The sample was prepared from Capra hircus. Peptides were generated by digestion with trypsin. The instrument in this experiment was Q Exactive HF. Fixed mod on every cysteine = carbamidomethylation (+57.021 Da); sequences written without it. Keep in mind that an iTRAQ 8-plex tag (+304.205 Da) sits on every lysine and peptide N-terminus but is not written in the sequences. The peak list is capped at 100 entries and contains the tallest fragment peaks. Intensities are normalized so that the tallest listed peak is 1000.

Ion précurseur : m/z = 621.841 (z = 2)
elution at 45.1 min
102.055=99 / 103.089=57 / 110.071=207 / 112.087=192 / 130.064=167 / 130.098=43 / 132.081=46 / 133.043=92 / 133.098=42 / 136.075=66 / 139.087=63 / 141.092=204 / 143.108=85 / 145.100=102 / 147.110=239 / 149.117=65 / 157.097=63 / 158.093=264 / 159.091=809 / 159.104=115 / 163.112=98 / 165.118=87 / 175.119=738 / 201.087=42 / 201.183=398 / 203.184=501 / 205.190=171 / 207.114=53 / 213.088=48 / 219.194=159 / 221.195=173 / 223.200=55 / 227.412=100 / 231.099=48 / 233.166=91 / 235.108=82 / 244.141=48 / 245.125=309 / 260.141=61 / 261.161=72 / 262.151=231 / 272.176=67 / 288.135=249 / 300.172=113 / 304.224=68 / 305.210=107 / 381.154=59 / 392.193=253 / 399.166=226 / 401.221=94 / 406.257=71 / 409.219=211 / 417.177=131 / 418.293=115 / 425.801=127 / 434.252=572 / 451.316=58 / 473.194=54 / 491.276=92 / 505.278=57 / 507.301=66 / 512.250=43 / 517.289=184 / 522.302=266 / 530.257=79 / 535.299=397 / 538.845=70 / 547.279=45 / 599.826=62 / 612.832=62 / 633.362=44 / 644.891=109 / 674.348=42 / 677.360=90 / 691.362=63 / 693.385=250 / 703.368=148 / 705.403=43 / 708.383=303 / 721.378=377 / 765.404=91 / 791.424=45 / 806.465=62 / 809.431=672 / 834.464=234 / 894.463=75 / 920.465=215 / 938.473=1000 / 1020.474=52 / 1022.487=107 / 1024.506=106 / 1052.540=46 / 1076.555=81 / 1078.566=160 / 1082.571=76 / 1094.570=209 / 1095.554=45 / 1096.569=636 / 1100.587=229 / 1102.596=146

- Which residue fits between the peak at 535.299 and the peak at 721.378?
  Subtraction gives 186.079, which matches the residue mass of tryptophan (W) (186.079).

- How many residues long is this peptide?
  Residues: 7.

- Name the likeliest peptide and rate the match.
  ETWLFSR
Posterior probability: 99%
Alternative assignments: none close

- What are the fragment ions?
  175.119 -> y1+ | 262.151 -> y2+ | 409.219 -> y3+ | 522.302 -> y4+ | 708.383 -> y5+ | 809.431 -> y6+ | 434.252 -> b1+ | 535.299 -> b2+ | 721.378 -> b3+ | 834.464 -> b4+ | 158.093 -> y1-NH3+ | 244.141 -> y2-H2O+ | 245.125 -> y2-NH3+ | 392.193 -> y3-NH3+ | 505.278 -> y4-NH3+ | 691.362 -> y5-NH3+ | 791.424 -> y6-H2O+ | 517.289 -> b2-H2O+ | 703.368 -> b3-H2O+ | 406.257 -> a1+ | 507.301 -> a2+ | 693.385 -> a3+ | 806.465 -> a4+ | 612.832 -> prec-H2O++ | 207.114 -> int. FS-CO | 233.166 -> int. LF-CO | 235.108 -> int. FS | 260.141 -> int. TW-CO | 261.161 -> int. LF | 272.176 -> int. WL-CO | 288.135 -> int. TW | 300.172 -> int. WL | 401.221 -> int. TWL | 102.055 -> imm E | 112.087 -> imm R-NH3 | 159.091 -> imm W | 305.210 -> cleaved tag

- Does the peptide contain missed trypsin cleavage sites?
  No site was missed.

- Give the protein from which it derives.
  Heparan-sulfate 6-O-sulfotransferase (HS6ST1, A0A452ETR2), residues 134 to 140 (not unique: other genes encoding it, 3).